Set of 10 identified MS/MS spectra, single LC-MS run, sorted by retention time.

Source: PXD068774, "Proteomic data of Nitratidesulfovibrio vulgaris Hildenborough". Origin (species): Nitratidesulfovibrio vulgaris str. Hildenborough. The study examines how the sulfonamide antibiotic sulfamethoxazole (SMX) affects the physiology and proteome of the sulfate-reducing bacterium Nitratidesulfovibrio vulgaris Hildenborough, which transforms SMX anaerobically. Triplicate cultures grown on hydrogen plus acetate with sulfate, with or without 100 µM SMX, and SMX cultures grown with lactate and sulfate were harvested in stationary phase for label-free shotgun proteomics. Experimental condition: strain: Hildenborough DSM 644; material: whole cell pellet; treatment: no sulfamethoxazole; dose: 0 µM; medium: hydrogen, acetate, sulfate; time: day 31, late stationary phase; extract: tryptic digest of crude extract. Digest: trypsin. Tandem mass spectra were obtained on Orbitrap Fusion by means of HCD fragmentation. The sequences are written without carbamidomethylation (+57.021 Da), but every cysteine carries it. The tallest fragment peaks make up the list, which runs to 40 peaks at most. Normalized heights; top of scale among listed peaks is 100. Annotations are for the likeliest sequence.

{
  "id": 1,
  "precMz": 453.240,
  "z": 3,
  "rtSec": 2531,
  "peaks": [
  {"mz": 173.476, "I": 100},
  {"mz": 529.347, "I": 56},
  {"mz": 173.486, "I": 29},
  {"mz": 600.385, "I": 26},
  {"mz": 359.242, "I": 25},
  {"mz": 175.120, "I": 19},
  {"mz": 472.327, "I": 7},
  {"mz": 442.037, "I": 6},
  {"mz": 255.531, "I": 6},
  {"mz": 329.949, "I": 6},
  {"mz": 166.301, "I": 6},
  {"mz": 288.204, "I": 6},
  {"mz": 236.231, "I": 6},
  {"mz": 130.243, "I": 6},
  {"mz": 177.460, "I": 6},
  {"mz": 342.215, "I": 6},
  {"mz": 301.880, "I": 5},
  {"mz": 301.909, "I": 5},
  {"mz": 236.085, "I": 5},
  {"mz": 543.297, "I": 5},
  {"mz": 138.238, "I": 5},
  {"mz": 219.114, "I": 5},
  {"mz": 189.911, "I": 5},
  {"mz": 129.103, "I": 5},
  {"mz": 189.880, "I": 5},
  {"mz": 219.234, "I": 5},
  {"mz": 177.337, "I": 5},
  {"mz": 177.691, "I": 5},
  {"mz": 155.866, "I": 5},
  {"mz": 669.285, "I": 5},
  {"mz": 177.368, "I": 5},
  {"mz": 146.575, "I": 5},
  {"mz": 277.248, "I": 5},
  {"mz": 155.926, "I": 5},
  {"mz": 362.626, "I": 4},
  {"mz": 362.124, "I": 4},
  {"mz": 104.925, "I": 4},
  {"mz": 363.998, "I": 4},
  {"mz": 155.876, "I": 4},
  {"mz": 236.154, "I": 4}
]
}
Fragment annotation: y1 175.120, y2 288.204, y3 359.242, y4 472.327, y5 529.347, y6 600.385, y3-NH3 342.215, b7-H2O 669.285
Proposed peptide: VNTAADDAAGLAIR
Match confidence: high
Calculated monoisotopic mass: 1356.6997 Da; Explained intensity: 35%; Organism: Nitratidesulfovibrio vulgaris

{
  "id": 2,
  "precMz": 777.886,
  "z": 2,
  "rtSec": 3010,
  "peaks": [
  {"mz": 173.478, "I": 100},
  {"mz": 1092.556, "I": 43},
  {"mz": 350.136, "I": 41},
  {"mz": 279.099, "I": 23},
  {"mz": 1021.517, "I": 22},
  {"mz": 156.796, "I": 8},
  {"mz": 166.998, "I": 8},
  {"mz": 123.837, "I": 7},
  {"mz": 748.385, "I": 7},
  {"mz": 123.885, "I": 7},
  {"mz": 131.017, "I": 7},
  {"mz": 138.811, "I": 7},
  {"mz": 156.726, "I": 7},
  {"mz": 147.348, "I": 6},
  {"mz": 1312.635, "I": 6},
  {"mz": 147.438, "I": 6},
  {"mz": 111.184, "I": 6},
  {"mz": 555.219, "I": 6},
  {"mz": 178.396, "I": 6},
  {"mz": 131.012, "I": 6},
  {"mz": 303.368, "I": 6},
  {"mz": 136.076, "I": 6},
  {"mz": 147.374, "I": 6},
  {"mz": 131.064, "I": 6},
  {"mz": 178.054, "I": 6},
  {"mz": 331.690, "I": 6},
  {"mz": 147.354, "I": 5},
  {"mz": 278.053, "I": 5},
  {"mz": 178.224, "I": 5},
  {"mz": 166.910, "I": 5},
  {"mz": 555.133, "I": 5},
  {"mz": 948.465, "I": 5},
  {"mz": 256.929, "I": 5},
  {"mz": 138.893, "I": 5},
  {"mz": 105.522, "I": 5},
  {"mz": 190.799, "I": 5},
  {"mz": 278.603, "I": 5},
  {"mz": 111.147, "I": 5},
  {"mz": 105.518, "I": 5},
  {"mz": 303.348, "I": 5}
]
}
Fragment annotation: y6 748.385, y10 1092.556, b2 279.099, b3 350.136, b10 1021.517, imm Y 136.076
Proposed peptide: YDAIASSVTITEER
Match confidence: high
Calculated monoisotopic mass: 1553.7573 Da; Explained intensity: 32%; Organism: Nitratidesulfovibrio vulgaris

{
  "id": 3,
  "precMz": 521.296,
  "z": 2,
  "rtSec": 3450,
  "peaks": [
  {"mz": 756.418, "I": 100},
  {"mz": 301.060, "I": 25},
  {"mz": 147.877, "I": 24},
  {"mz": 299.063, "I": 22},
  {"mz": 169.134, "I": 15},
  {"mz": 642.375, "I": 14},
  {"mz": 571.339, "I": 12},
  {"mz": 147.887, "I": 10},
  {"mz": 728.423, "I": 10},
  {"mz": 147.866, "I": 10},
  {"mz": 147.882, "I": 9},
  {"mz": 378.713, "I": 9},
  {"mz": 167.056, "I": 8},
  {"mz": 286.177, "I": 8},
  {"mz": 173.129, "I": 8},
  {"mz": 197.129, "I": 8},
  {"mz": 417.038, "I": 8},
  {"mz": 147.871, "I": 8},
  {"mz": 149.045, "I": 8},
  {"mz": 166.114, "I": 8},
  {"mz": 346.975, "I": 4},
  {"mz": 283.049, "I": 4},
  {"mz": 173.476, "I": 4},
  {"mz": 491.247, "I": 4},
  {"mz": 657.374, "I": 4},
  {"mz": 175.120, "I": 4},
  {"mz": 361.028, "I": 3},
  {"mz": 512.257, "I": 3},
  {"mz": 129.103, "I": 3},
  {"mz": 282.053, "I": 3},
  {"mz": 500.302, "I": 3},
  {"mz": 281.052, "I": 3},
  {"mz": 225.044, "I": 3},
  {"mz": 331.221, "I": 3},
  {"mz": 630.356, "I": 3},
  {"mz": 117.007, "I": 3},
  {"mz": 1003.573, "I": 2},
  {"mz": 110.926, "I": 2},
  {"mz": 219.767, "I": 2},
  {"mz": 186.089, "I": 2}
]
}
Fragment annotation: y3 286.177, b4 500.302, b5 571.339, b6 642.375, b7 756.418, b7++ 378.713, a7 728.423
Proposed peptide: RPVFAANPVA
Match confidence: high
Calculated monoisotopic mass: 1040.5767 Da; Explained intensity: 40%; Organism: Nitratidesulfovibrio vulgaris

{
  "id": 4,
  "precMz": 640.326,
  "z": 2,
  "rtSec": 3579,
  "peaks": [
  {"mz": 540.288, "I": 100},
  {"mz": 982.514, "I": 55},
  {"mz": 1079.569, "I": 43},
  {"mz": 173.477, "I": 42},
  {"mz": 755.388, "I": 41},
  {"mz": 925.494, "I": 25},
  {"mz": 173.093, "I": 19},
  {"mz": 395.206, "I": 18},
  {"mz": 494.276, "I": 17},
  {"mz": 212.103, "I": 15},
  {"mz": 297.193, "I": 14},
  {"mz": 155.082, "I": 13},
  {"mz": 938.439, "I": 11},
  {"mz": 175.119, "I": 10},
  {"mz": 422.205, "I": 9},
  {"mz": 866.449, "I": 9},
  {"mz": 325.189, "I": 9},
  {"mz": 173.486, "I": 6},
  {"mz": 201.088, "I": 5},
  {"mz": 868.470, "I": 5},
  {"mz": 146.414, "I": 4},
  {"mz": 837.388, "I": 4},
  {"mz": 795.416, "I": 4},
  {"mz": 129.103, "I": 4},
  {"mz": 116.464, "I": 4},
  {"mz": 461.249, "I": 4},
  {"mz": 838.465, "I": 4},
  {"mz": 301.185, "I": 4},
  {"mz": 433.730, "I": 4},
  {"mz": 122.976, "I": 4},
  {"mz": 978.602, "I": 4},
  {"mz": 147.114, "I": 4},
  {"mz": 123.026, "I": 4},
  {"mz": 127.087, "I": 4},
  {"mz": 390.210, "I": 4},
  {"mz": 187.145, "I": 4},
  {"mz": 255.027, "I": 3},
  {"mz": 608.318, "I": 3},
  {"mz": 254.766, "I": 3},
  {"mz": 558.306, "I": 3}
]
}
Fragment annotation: y1 175.119, y3 395.206, y4 494.276, y6 755.388, y7 868.470, y8 925.494, y9 982.514, y10 1079.569, y10++ 540.288, b2 201.088, a2 173.093, int. PG-CO 127.087, int. PG 155.082, int. PGG 212.103, int. PGGL 325.189
Proposed peptide: AEPGGLNFVGYR
Match confidence: very high
Calculated monoisotopic mass: 1278.6357 Da; Explained intensity: 70%; Organism: Nitratidesulfovibrio vulgaris

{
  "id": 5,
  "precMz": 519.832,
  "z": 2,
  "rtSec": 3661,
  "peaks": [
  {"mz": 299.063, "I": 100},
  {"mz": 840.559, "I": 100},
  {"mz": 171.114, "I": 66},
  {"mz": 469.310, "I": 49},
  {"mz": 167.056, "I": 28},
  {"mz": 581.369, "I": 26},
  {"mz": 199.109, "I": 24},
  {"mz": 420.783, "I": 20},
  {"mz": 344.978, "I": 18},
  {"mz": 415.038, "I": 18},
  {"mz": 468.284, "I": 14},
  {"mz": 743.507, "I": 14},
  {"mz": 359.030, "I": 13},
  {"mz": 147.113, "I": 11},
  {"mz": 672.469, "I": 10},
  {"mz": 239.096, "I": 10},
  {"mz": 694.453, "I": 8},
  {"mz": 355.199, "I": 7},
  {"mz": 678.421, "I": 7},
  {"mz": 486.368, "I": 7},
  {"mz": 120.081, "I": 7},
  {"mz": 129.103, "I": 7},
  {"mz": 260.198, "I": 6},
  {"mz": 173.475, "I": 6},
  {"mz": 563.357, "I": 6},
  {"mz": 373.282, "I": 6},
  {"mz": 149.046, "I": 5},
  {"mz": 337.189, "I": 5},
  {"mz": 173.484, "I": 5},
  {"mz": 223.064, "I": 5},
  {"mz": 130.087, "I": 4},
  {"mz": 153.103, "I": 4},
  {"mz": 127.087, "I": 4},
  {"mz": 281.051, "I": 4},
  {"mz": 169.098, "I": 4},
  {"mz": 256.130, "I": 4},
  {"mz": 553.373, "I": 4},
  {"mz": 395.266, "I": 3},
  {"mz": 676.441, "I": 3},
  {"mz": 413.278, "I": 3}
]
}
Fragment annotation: y1 147.113, y2 260.198, y3 373.282, y4 486.368, y6 672.469, y7 743.507, y8 840.559, y8++ 420.783, y9++ 469.310, b2 199.109, y1-H2O 129.103, y1-NH3 130.087, a2 171.114, int. PA 169.098, int. PAS 256.130, int. PASV 355.199, int. SVLL 413.278, int. PASVL 468.284, int. PASVLL 581.369
Proposed peptide: TPPASVLLIK
Match confidence: very high
Calculated monoisotopic mass: 1037.6485 Da; Explained intensity: 59%; Organism: Nitratidesulfovibrio vulgaris

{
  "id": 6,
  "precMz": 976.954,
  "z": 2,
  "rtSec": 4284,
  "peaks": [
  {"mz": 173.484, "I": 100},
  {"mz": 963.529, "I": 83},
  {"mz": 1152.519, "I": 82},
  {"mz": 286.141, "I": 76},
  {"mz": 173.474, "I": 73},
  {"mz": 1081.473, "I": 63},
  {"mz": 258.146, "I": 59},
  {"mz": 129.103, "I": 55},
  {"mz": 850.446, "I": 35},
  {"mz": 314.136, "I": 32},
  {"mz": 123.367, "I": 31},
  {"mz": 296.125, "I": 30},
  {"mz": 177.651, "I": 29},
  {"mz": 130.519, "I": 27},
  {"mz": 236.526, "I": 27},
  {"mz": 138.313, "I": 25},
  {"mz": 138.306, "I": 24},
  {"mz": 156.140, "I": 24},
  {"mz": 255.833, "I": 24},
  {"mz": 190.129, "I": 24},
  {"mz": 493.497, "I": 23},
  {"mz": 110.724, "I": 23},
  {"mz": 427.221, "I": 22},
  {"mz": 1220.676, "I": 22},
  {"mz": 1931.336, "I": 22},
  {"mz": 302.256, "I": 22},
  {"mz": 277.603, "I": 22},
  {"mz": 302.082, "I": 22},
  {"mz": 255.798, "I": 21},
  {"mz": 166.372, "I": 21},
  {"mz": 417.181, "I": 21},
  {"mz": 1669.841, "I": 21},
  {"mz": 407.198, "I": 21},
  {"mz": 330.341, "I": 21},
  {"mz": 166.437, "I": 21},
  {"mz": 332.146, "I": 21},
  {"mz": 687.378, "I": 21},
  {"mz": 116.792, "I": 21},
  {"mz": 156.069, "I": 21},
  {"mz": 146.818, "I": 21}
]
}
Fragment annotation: y3 407.198, y9 1081.473, y10 1152.519, b3 332.146, y1-H2O 129.103, y2-H2O 258.146, b3-H2O 314.136, b4-H2O 427.221
Proposed peptide: ETTIENIAESDETLMEK
Match confidence: high
Calculated monoisotopic mass: 1951.8932 Da; Explained intensity: 26%; Organism: Nitratidesulfovibrio vulgaris

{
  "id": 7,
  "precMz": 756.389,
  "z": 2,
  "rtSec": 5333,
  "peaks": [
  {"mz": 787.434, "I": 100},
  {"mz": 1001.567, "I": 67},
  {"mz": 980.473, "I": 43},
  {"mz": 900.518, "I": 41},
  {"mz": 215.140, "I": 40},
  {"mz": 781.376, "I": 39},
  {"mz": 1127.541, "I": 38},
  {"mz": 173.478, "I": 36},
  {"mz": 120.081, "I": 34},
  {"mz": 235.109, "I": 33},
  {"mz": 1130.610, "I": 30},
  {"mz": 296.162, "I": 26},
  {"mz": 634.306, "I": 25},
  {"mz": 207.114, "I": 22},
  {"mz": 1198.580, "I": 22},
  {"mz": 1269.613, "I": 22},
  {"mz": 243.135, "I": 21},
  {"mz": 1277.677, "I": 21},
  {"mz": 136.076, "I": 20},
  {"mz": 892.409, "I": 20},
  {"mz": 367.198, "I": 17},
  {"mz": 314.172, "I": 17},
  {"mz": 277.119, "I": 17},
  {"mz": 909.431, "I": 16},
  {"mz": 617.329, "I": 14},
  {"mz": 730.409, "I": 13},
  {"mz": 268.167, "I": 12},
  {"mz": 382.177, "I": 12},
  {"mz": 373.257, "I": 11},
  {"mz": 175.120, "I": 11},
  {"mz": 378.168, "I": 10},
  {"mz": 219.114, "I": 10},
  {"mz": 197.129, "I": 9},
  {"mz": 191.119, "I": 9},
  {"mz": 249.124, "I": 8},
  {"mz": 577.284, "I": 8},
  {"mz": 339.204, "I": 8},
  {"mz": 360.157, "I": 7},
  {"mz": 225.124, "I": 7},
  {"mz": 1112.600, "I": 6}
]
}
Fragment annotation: y1 175.120, y3 373.257, y5 617.329, y6 730.409, y7 787.434, y8 900.518, y9 1001.567, y10 1130.610, y11 1277.677, b2 235.109, b3 382.177, y10-H2O 1112.600, a2 207.114, int. AF-CO 191.119, int. TI-H2O 197.129, int. TI 215.140, int. AF 219.114, int. FE-CO 249.124, int. FE 277.119, int. FET-H2O 360.157, int. FET 378.168, imm F 120.081, imm Y 136.076
Proposed peptide: YAFETIGLEDVVR
Match confidence: very high
Calculated monoisotopic mass: 1510.7668 Da; Explained intensity: 59%; Organism: Nitratidesulfovibrio vulgaris
Probable second peptide in the scan: ELAAFAQFGSDLDK/2 at m/z 756.37, with b2 243.135, b3 314.172, y5 577.284, y6 634.306, y7 781.376, y8 909.431, y9 980.473, y10 1127.541, y11 1198.580, y12 1269.613

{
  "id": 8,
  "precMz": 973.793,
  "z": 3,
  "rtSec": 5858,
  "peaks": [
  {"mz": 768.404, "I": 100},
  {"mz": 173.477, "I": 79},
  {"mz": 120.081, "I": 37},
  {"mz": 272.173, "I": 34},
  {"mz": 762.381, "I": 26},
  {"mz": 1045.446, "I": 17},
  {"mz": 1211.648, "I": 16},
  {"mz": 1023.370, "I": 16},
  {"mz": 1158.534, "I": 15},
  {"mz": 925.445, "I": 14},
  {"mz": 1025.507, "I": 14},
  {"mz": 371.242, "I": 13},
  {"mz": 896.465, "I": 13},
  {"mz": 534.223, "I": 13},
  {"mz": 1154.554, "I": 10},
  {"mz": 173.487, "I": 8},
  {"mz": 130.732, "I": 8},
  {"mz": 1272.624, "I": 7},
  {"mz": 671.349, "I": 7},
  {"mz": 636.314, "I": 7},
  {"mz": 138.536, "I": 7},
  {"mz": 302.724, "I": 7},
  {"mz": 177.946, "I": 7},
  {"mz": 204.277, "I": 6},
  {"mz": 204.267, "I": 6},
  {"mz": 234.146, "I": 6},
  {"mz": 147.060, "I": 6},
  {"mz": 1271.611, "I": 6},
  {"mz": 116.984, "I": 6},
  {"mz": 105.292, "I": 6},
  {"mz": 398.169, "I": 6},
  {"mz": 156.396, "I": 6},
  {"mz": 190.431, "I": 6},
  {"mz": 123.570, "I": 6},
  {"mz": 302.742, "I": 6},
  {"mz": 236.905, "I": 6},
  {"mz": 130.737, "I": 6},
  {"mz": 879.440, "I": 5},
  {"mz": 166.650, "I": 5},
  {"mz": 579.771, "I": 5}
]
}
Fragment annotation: y2 272.173, y3 371.242, y6 671.349, y7 768.404, y8 896.465, y9 1025.507, y10 1154.554, b9 1045.446, b10 1158.534, b10++ 579.771, b11 1271.611, b11++ 636.314, y8-NH3 879.440, int. PGQD 398.169, imm F 120.081, b11 iso1 1272.624
Proposed peptide: [Acetyl]-TQTGQEKDDLLFFAEEEQPGQDVPR
Match confidence: high
Calculated monoisotopic mass: 2918.3570 Da; Explained intensity: 52%; Organism: Nitratidesulfovibrio vulgaris

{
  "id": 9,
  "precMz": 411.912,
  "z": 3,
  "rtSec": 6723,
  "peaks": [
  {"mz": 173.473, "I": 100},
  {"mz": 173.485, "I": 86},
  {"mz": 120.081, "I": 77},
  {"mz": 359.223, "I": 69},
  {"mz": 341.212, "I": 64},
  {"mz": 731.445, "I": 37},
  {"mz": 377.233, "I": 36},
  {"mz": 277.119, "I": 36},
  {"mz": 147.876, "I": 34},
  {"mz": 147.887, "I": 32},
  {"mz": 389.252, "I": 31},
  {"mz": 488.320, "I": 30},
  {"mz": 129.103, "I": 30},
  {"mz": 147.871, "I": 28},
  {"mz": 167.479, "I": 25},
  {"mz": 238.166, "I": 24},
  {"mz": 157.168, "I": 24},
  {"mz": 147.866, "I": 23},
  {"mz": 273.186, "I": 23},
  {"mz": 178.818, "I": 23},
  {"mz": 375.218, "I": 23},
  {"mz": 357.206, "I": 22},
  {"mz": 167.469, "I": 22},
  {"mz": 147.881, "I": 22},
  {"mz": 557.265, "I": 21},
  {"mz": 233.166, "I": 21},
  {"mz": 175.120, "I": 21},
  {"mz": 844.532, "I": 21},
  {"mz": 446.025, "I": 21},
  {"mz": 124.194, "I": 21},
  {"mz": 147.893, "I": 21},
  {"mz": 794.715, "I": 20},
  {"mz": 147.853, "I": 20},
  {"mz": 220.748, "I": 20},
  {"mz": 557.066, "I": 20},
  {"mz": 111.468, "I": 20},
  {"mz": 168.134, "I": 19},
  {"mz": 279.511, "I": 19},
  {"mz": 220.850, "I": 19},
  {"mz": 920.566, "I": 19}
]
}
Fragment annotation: y1 175.120, y3 389.252, y4 488.320, y6 731.445, y7 844.532, a2 233.166, imm F 120.081
Proposed peptide: LFELDKVTLR
Match confidence: very high
Calculated monoisotopic mass: 1232.7129 Da; Explained intensity: 19%; Organism: Nitratidesulfovibrio vulgaris

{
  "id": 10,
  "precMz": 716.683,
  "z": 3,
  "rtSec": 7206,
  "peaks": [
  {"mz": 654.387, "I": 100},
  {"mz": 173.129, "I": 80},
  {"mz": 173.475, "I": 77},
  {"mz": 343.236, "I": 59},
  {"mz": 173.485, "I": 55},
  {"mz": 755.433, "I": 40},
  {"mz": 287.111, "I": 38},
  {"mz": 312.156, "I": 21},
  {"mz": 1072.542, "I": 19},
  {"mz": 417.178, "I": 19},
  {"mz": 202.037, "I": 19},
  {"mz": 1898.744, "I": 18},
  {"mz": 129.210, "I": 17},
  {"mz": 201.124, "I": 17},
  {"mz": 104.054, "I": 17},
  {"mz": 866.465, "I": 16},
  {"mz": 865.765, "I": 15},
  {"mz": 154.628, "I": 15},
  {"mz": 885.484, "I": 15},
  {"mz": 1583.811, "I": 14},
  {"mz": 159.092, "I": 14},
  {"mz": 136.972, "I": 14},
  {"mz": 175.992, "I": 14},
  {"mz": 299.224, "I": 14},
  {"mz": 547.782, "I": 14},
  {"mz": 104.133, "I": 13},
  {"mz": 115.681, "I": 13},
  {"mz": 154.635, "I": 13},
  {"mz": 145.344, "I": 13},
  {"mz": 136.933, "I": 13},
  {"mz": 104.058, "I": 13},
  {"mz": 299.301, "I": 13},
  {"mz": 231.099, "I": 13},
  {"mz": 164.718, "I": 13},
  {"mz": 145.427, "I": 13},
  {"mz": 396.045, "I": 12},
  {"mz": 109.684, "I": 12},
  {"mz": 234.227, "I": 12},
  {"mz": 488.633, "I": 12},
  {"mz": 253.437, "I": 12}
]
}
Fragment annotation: y3 343.236, y6 654.387, y7 755.433, y10 1072.542, b2 201.124, y8-H2O 866.465, a2 173.129, int. PVD 312.156, int. TEW 417.178, imm M 104.054, imm W 159.092
Proposed peptide: SITEWLQSMGMETPVDPVK
Match confidence: high
Calculated monoisotopic mass: 2147.0279 Da; Explained intensity: 43%; Organism: Nitratidesulfovibrio vulgaris